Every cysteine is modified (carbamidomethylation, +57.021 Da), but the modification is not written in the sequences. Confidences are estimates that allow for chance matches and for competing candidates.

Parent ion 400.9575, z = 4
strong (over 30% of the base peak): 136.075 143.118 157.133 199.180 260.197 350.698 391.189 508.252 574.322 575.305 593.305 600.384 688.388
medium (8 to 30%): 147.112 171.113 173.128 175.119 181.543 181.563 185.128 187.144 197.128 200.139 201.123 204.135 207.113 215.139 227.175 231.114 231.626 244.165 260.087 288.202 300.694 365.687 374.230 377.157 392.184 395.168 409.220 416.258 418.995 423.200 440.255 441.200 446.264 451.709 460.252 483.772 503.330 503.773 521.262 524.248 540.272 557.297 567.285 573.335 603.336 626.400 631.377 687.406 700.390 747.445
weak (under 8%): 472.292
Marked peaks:
* 147.112 = y1
* 200.139 = y3-NH3 2+
* 300.694 = y5 2+
* 374.230 = y6 2+
* 377.157 = b3-H2O
* 395.168 = b3
* 460.252 = y8 2+
* 503.330 = y4
* 503.773 = y9 2+
* 508.252 = b4
* 600.384 = y5
* 747.445 = y6
Proposed sequence: EHQISSGDFPSLRK
Match confidence: 99%
Other possibilities: none close
Mods: none | Formula: C69H109N21O23 | Monoisotopic mass: 1599.8005 Da | Backbone bonds with an ion: 8 of 13 | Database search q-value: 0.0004 | Organism: Mus musculus | Measured neutral mass: 1599.801 Da | Stretches of unproven order: E1-Q3, G7-D8, S11-R13

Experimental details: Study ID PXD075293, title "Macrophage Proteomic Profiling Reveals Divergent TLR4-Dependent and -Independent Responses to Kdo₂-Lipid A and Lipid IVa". The analysed material came from Mus musculus. Recorded for this sample: strain: immortalized bone-marrow-derived macrophages (iBMDM); material: cells; genotype: wild type; treatment: Pam3CSK4 priming then transfected Kdo2-lipid A (double stimulation); time: 6 h priming then 24 h transfection. Digestion protease: trypsin. The mass spectrometer used was LTQ Orbitrap Elite, with HCD as the fragmentation method.